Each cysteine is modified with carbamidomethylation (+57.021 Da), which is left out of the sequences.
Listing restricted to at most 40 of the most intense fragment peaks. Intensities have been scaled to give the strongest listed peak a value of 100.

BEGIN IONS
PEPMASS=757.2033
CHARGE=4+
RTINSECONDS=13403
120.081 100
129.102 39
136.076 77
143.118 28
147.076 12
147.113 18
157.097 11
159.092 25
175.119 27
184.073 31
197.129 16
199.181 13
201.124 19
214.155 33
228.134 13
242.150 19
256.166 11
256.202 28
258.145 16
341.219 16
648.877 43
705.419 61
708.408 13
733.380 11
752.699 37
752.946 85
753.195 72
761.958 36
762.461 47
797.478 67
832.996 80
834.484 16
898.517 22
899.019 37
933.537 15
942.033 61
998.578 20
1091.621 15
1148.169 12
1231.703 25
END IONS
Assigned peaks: 175.119 is y1+; 648.877 is y11++; 705.419 is y12++; 761.958 is y13++; 797.478 is y14++; 832.996 is y15++; 898.517 is y16++; 942.033 is y17++; 998.578 is y18++; 1091.621 is y20++; 1148.169 is y21++; 242.150 is b2+; 708.408 is b13-NH3++; 214.155 is a2+; 752.699 is p-H2O++++; 752.946 is p-NH3++++; 201.124 is internal LS; 256.166 is internal AAI; 120.081 is imm(F); 753.195 is p-NH3++++ 13C; 762.461 is y13++ 13C; 899.019 is y16++ 13C
Peptide: QLTFIKLSVLSMAAILSFATRLFSVLR
ID confidence: probable, 90%
Modified residues: none
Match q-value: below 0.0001
Stretches of unproven order: Q1-L2, T3-K6, S8-V9, S17-L26

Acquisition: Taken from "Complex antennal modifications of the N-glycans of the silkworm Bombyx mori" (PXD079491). This sample is of Bombyx mori origin. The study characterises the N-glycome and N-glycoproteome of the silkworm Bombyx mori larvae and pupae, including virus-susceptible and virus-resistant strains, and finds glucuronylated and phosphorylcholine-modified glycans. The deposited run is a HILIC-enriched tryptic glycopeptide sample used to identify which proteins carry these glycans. Sample details: extract: HILIC glycopeptide enrichment, trypsin in-solution digest. Enzyme: trypsin. The instrument was Q Exactive HF, and the fragmentation method was HCD.